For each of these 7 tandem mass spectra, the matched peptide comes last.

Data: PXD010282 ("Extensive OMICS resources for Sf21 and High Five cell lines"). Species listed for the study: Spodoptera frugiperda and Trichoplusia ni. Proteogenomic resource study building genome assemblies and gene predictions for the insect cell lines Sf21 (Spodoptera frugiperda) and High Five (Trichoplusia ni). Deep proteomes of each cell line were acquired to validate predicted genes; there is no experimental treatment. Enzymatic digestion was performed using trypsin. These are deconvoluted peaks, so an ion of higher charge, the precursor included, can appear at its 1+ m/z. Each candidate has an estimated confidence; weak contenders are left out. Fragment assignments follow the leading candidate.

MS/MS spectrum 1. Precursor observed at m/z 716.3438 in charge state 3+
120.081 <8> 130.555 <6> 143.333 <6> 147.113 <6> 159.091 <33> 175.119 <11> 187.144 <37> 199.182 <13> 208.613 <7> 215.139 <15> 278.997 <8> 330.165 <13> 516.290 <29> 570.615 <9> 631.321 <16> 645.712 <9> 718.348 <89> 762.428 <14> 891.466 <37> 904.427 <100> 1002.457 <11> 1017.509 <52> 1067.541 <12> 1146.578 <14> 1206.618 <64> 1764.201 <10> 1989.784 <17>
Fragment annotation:
* 175.119 = y1 +R
* 516.290 = y4 +NNI
* 631.321 = y5 +D
* 718.348 = y6 +S
* 904.427 = y7 +W
* 1017.509 = y8 +L
* 215.139 = b2 +TL
* 330.165 = b3 +D
* 1002.457 = b9
* 187.144 = a2
* 159.091 = immonium W
Best hit: TLDMGQENLQLWSDNNIR
How sure: 99%
Error: -0.8 ppm; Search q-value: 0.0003

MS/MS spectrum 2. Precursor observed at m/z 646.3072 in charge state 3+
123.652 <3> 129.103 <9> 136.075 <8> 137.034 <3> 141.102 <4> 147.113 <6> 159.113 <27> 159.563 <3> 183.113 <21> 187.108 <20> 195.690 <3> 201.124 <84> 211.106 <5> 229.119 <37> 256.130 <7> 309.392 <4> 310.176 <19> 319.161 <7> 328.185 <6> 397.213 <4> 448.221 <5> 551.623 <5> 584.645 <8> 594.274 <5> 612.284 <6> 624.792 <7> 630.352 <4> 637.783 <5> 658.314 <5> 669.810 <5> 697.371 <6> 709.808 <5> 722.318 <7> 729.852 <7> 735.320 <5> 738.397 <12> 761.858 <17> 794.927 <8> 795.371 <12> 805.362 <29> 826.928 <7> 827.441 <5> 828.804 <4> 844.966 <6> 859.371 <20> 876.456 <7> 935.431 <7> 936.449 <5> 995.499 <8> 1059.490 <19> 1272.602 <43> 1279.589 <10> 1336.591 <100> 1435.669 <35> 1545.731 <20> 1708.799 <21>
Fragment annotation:
* 147.113 = y1 +K
* 319.161 = y3 +GD
* 722.318 = y6 +QM(ox)Q
* 859.371 = y7 +H
* 1059.490 = y9 +SL
* 1279.589 = y11 +GY
* 1336.591 = y12 +G
* 1435.669 = y13 +V
* 761.858 = y14 2+ +S
* 805.362 = y15 2+ +S
* 1708.799 = y16 +V
* 229.119 = b2 +EV
* 328.185 = b3 +V
* 129.103 = y1-H2O
* 658.314 = y6-CH4SO
* 795.371 = y7-CH4SO
* 1272.602 = y12-CH4SO
* 709.808 = y13-NH3 2+
* 729.852 = y14-CH4SO 2+
* 1545.731 = y15-CH4SO
* 211.106 = b2-H2O
* 310.176 = b3-H2O
* 397.213 = b4-H2O
* 201.124 = a2
* 159.113 = int(VS-CO)
* 187.108 = int(VS)
* 136.075 = immonium Y
Best hit: EVVSSVGGYSLHQM(ox)QGDK
How sure: 99%
Error: +0.1 ppm; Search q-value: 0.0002

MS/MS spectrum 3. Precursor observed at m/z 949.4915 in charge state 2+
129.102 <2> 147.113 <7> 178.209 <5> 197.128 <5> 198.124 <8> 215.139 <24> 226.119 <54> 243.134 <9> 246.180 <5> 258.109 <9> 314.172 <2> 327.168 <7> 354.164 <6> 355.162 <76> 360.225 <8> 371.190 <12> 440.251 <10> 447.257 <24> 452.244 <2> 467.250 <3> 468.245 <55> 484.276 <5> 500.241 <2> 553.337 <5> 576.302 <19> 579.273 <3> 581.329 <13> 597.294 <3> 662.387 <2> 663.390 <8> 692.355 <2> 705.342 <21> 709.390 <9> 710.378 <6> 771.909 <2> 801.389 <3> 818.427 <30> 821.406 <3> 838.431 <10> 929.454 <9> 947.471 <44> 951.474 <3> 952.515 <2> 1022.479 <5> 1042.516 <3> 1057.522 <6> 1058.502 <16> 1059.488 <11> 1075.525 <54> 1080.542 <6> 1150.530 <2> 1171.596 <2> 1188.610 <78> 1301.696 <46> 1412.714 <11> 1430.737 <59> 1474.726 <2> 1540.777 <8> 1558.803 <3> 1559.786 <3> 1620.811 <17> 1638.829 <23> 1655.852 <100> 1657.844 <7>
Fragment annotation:
* 147.113 = y1 +K
* 246.180 = y2 +V
* 360.225 = y3 +N
* 447.257 = y4 +S
* 576.302 = y5 +E
* 705.342 = y6 +E
* 818.427 = y7 +L
* 947.471 = y8 +E
* 1075.525 = y9 +Q
* 1188.610 = y10 +L
* 1301.696 = y11 +L
* 1430.737 = y12 +E
* 1558.803 = y13 +Q
* 1655.852 = y14 +P
* 243.134 = b2 +EI
* 468.245 = b4 +PQ
* 597.294 = b5 +E
* 710.378 = b6 +L
* 129.102 = y1-H2O
* 801.389 = y7-NH3
* 929.454 = y8-H2O
* 1057.522 = y9-H2O
* 1058.502 = y9-NH3
* 1171.596 = y10-NH3
* 1412.714 = y12-H2O
* 1540.777 = y13-H2O
* 1638.829 = y14-NH3
* 579.273 = b5-H2O
* 692.355 = b6-H2O
* 215.139 = a2
* 440.251 = a4
* 198.124 = int(PQ-CO)
* 226.119 = int(PQ)
* 258.109 = int(QE)
* 355.162 = int(PQE)
* 371.190 = int(QEL)
* 484.276 = int(QELL)
* 581.329 = int(PQELL)
* 709.390 = int(PQELLQ)
Best hit: EIPQELLQELEESNVK
How sure: 99%
Error: +0.2 ppm; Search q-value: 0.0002

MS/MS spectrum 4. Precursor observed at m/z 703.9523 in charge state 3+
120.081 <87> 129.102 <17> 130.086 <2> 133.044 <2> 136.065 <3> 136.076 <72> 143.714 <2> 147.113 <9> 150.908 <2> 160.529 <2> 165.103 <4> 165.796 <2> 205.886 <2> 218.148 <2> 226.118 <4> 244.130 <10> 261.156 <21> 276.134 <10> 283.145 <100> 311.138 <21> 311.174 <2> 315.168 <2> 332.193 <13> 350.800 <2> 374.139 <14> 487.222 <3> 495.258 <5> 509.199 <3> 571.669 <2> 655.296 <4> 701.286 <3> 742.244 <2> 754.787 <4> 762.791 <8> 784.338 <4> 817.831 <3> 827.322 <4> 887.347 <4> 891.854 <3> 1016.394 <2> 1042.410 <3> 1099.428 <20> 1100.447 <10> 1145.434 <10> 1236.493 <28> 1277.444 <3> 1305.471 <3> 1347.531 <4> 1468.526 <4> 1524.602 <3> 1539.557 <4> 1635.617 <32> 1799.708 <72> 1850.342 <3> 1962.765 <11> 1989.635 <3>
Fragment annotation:
* 147.113 = y1 +K
* 261.156 = y2 +N
* 332.193 = y3 +A
* 495.258 = y4 +Y
* 655.296 = y5 +C(cam)
* 784.338 = y6 +E
* 1042.410 = y8 +EE
* 1099.428 = y9 +G
* 1236.493 = y10 +H
* 1524.602 = y12 +C(cam)Q
* 762.791 = y12 2+
* 1799.708 = y14 +FQ
* 1962.765 = y15 +Y
* 311.138 = b2 +FY
* 129.102 = y1-H2O
* 130.086 = y1-NH3
* 244.130 = y2-NH3
* 315.168 = y3-NH3
* 1347.531 = y11-NH3
* 1635.617 = y13-NH3
* 817.831 = y13-H2O 2+
* 891.854 = y14-NH3 2+
* 283.145 = a2
* 276.134 = int(FQ)
* 120.081 = immonium F
* 133.044 = immonium C(cam)
* 136.076 = immonium Y
Best hit: FYFQC(cam)QHGEEEC(cam)YANK
How sure: 99%
Error: -0.3 ppm; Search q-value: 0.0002

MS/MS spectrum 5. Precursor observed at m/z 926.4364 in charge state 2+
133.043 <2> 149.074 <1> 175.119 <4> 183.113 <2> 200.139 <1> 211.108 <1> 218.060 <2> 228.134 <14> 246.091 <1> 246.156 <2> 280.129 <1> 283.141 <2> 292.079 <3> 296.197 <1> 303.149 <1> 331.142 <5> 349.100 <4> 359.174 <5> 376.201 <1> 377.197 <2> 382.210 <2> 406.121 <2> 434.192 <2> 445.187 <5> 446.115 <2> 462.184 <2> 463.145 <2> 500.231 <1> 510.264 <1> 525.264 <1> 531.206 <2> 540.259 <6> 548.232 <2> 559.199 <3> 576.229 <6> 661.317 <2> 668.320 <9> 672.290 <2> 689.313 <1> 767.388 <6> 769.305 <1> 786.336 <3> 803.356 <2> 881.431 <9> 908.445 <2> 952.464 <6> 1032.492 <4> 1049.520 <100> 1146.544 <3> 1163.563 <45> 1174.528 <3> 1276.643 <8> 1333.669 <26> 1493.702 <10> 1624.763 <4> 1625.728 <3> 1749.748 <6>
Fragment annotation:
* 175.119 = y1 +R
* 246.156 = y2 +A
* 377.197 = y3 +M
* 540.259 = y4 +Y
* 668.320 = y5 +Q
* 767.388 = y6 +V
* 881.431 = y7 +N
* 952.464 = y8 +A
* 1049.520 = y9 +P
* 525.264 = y9 2+
* 1163.563 = y10 +N
* 1276.643 = y11 +L
* 1333.669 = y12 +G
* 1493.702 = y13 +C(cam)
* 228.134 = b2 +IN
* 359.174 = b3 +M
* 576.229 = b5 +C(cam)G
* 689.313 = b6 +L
* 803.356 = b7 +N
* 1032.492 = y9-NH3
* 1146.544 = y10-NH3
* 211.108 = b2-NH3
* 559.199 = b5-NH3
* 672.290 = b6-NH3
* 786.336 = b7-NH3
* 200.139 = a2
* 548.232 = a5
* 661.317 = a6
* 218.060 = int(C(cam)G)
* 246.091 = int(NM)
* 283.141 = int(NPA)
* 292.079 = int(MC(cam))
* 331.142 = int(C(cam)GL)
* 349.100 = int(MC(cam)G)
* 382.210 = int(GLNP)
* 406.121 = int(NMC(cam))
* 445.187 = int(C(cam)GLN)
* 462.184 = int(MC(cam)GL)
* 463.145 = int(NMC(cam)G)
* 510.264 = int(PANVQ)
* 133.043 = immonium C(cam)
Best hit: INMC(cam)GLNPANVQYMAR
How sure: 99%
Error: -0.4 ppm; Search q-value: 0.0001

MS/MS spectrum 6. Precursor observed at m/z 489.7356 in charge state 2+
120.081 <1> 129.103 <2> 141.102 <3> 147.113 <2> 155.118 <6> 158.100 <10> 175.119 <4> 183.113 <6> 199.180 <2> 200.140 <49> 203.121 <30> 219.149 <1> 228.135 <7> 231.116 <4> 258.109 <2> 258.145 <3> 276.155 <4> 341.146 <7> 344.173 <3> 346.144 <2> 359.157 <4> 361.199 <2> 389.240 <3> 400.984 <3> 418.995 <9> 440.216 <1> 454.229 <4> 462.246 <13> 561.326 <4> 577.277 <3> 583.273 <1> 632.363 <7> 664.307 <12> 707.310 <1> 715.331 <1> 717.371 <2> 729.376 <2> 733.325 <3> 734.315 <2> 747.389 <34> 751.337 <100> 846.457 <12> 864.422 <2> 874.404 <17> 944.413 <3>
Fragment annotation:
* 175.119 = y1 +R
* 361.199 = y2 +W
* 462.246 = y3 +T
* 577.277 = y4 +D
* 664.307 = y5 +S
* 751.337 = y6 +S
* 864.422 = y7 +I
* 228.135 = b2 +NI
* 344.173 = y2-NH3
* 733.325 = y6-H2O
* 734.315 = y6-NH3
* 200.140 = a2
Best hit: NISSDTWR
How sure: 99%
Error: -0.0 ppm; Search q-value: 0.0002

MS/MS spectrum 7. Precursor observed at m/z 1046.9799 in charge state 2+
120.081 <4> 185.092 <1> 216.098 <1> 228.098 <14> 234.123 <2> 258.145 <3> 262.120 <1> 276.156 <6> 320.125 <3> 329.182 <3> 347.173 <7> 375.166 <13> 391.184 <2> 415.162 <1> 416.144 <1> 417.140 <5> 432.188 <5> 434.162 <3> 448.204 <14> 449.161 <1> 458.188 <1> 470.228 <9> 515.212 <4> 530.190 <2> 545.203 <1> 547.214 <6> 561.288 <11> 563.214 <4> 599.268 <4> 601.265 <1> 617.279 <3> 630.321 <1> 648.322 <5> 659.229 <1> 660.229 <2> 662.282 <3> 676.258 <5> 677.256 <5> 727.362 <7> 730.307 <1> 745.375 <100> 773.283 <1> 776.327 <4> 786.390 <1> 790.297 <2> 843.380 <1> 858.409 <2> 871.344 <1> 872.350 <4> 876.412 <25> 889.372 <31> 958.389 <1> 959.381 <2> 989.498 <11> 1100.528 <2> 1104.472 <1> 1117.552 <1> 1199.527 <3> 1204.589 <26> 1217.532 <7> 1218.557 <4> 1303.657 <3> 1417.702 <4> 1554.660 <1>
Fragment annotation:
* 276.156 = y2 +EK
* 391.184 = y3 +D
* 448.204 = y4 +G
* 561.288 = y5 +L
* 648.322 = y6 +S
* 745.375 = y7 +P
* 876.412 = y8 +M
* 989.498 = y9 +L
* 1117.552 = y10 +Q
* 1204.589 = y11 +S
* 1303.657 = y12 +V
* 1417.702 = y13 +N
* 228.098 = b2 +(ac)-AN
* 375.166 = b3 +F
* 432.188 = b4 +G
* 547.214 = b5 +D
* 676.258 = b6 +E
* 790.297 = b7 +N
* 889.372 = b8 +V
* 1104.472 = b10 +SQ
* 1217.532 = b11 +L
* 258.145 = y2-H2O
* 727.362 = y7-H2O
* 858.409 = y8-H2O
* 1100.528 = y10-NH3
* 415.162 = b4-NH3
* 530.190 = b5-NH3
* 659.229 = b6-NH3
* 773.283 = b7-NH3
* 872.350 = b8-NH3
* 958.389 = b9-H2O
* 959.381 = b9-NH3
* 1199.527 = b11-H2O
* 347.173 = a3
* 185.092 = int(PS)
* 216.098 = int(SQ)
* 234.123 = int(NF-CO)
* 262.120 = int(NF)
* 320.125 = int(FGD)
* 329.182 = int(SQL)
* 416.144 = int(GDEN)
* 458.188 = int(DENV)
* 470.228 = int(PSLGD)
* 599.268 = int(PSLGDE)
* 120.081 = immonium F
Best hit: (ac)-ANFGDENVSQLMPSLGDEK
How sure: 99%
Error: +1.6 ppm; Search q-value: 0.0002